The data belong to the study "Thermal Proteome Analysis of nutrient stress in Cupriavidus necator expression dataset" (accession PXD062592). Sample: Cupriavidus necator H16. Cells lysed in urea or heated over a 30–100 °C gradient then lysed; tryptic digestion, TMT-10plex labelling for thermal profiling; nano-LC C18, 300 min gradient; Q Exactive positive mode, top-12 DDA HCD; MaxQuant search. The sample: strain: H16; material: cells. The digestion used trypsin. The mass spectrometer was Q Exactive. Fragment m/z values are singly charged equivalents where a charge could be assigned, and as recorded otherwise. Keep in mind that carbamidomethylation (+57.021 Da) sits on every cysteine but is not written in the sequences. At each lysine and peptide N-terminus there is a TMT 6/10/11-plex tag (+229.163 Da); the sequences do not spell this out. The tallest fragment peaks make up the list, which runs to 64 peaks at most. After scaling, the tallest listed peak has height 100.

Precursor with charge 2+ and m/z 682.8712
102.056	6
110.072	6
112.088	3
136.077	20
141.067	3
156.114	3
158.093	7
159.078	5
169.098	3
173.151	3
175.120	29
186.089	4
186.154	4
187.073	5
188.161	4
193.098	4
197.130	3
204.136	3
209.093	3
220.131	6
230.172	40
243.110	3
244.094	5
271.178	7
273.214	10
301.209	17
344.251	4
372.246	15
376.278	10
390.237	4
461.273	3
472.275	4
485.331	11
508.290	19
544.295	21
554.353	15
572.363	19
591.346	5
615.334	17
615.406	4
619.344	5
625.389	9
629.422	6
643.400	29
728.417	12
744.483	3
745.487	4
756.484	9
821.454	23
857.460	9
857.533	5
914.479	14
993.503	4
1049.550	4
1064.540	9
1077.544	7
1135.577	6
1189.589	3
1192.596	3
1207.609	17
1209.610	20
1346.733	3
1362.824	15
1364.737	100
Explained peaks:
parent	1364.737
cleaved tag	230.172
y1	175.120
y7	821.454
b4	544.295
imm(Y)	136.077
y4	508.290
b5	615.334
b1	301.209
b2	372.246
b8	914.479
b6	728.417
a1	273.214
y10	1064.540
b7	857.460
y2-NH3	271.178
b9	1077.544
y1-NH3	158.093
imm(E)	102.056
internal AGD	244.094
a9	1049.550
a2	344.251
y9	993.503
imm(R-NH3)	112.088
Match: AAGDAIEGYIR [0.99]
Molecular formula: C57[13C]4H98N15[15N]O19; Theoretical neutral mass: 1363.7299 Da; Intensity explained: 59%; Cleavages seen: 9 of 10; Protein match: Potassium binding protein Kbp (lysM, Q0KCT9); Location: 42-52; Taxon: Cupriavidus necator; Observed mass: 1363.728 Da